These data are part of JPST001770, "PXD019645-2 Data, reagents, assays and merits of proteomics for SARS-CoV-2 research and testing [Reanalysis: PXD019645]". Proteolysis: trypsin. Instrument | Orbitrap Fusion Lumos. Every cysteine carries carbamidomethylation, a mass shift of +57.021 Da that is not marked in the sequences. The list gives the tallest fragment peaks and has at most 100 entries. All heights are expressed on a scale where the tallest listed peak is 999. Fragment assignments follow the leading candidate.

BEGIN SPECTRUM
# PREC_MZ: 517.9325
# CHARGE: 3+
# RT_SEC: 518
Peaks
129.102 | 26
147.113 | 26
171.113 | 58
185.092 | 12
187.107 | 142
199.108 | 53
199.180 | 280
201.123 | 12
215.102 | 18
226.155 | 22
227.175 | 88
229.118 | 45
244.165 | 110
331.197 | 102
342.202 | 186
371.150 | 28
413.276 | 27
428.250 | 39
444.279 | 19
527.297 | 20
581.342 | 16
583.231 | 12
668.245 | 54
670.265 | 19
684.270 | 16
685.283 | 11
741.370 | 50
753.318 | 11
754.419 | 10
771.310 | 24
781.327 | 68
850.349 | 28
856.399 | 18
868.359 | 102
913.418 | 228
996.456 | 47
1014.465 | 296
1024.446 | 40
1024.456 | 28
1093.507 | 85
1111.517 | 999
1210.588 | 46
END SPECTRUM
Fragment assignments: y1 = 147.11; y2 = 244.17; y3 = 331.20; y4 = 444.28; y5 = 581.34; y6 = 741.37; y7 = 856.40; y8 = 913.42; y9 = 1014.47; y10 = 1111.52; y11 = 1210.59; b2 = 227.18; b3 = 342.20; y1-H2O = 129.10; y2-H2O = 226.16; y9-H2O = 996.46; y10-H2O = 1093.51; a2 = 199.18; internal-PT-CO = 171.11; internal-SP = 185.09; internal-DV-CO = 187.11; internal-PT = 199.11; internal-IS = 201.12; internal-DV = 215.10; internal-LD = 229.12; internal-PTGDCH = 668.25
Suggested sequence: LLDVPTGDCHISPK 0.99
Theoretical neutral mass: 1550.7763 Da
Mass error: -0.4 ppm
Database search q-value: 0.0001